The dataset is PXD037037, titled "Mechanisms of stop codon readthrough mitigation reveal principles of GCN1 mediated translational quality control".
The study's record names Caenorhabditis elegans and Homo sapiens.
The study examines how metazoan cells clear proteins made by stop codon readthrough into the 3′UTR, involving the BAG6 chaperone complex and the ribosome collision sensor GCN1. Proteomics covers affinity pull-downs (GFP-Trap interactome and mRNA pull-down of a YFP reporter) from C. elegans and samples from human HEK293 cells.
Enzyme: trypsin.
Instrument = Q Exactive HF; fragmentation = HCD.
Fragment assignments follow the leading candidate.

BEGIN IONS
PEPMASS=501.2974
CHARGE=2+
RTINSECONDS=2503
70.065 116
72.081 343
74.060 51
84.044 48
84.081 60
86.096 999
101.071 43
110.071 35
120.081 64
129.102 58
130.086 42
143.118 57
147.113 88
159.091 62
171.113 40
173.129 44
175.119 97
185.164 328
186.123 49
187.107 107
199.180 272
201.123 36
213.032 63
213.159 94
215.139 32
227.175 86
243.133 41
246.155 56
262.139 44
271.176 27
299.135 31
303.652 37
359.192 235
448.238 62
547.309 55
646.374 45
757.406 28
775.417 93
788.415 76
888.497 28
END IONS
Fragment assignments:
y1 +K 147.113
y2 +D 262.139
y3 +K(+58.01) 448.238
y4 +V 547.309
y5 +V 646.374
y6 +E 775.417
y7 +L 888.497
b2 +IL 227.175
y1-18 129.102
y1-17 130.086
y6-18 757.406
a2 199.180
internal LE-28 215.139
internal LE 243.133
imm(V) 72.081
imm(E-18) 84.044
imm(K-17) 84.081
imm(L/I) 86.096
Match: ILEVVK(+58.01)DK
ID confidence: moderate
Next best: none